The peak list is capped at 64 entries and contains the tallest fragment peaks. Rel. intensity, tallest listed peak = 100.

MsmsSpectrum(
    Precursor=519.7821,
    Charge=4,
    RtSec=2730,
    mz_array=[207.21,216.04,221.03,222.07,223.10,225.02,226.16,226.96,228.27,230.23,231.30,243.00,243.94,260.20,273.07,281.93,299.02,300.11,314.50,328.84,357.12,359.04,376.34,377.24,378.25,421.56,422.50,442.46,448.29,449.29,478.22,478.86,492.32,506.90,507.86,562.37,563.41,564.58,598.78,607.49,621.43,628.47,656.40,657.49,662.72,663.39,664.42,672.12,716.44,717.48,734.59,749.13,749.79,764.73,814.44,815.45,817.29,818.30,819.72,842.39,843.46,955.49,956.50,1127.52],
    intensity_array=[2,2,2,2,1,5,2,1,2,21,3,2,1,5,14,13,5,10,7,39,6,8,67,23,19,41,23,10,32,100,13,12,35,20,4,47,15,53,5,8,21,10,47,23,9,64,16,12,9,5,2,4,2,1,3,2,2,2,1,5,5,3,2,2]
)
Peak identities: 376.34 = y1 +K(tmt), 562.37 = y2 +W, 281.93 = y2²⁺, 663.39 = y3 +T, 734.59 = y4 +A, 448.29 = b2 +(tmt)-FA, 260.20 = b3²⁺ +A, 656.40 = b4 +H, 328.84 = b4²⁺, 421.56 = b5²⁺ +W, 955.49 = b6 +L, 478.22 = b6²⁺, 506.90 = b7²⁺ +G, 1127.52 = b8 +D, 564.58 = b8²⁺, 621.43 = b9²⁺ +N, 672.12 = b10²⁺ +T, 716.44 = y4-H2O, 628.47 = a4, 814.44 = a5, 563.41 = y2 iso1, 657.49 = b4 iso1, 664.42 = y3 iso1, 956.50 = b6 iso1
Candidates, best first:
* (tmt)-FAAHWLGDNTATWK(tmt) [very strong, 99%]
Molecular formula: C92[13C]8H144N22[15N]2O24; Calculated mass: 2075.0994 Da; Bonds covered: 12 of 13; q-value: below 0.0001; Observed mass: 2075.099 Da; Order not shown by the fragments: F1-A2

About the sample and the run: organism=Mus musculus. Mice were treated with chemotherapy (doxorubicin, cyclophosphamide and paclitaxel) to relate intestinal inflammation, gut microbiome changes and cognitive changes. Proteins were quantified in one TMT multiplex combining treated and control samples, split into basic-pH super-fractions. The digestion used trypsin. The instrument used was Orbitrap Eclipse. Expect fragment mass errors of up to 0.5 m/z.